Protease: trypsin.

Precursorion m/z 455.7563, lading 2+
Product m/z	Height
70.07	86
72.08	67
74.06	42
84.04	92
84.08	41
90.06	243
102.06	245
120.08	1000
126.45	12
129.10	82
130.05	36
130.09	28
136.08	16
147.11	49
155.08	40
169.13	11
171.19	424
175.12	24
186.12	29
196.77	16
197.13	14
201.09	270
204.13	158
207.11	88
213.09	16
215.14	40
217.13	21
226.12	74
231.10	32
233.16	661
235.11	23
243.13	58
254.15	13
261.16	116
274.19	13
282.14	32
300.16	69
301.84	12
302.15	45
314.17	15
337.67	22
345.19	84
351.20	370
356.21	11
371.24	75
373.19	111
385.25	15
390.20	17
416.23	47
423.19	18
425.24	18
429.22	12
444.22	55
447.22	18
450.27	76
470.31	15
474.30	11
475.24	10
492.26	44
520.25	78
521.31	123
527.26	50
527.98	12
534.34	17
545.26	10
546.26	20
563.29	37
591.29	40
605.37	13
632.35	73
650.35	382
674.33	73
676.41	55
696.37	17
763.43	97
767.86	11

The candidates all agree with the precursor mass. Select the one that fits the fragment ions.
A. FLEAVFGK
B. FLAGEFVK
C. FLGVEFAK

Option: A; peptide: FLEAVFGK.

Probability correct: 99%
Peak annotations: 72.08 -> Imm-V, 84.04 -> Imm-E-H2O, 84.08 -> Imm-K-NH3, 102.06 -> Imm-E, 120.08 -> Imm-F, 129.10 -> y1-H2O+, 130.09 -> y1-NH3+, 147.11 -> y1+, 186.12 -> y2-H2O+, 201.09 -> int EA, 204.13 -> y2+, 215.14 -> int LE-CO, 233.16 -> a2+, 243.13 -> int LE, 261.16 -> b2+, 282.14 -> int EAV-H2O, 300.16 -> int EAV, 314.17 -> int LEA, 351.20 -> y3+, 390.20 -> b3+, 447.22 -> int EAVF, 450.27 -> y4+, 521.31 -> y5+, 632.35 -> y6-H2O+, 650.35 -> y6+, 763.43 -> y7+
Another precursor seems to contribute: FPGAFATEA, 2+, precursor 455.72. Ions: 90.06 -> y1+, 302.15 -> b3+, 373.19 -> b4+, 520.25 -> b5+, 591.29 -> b6+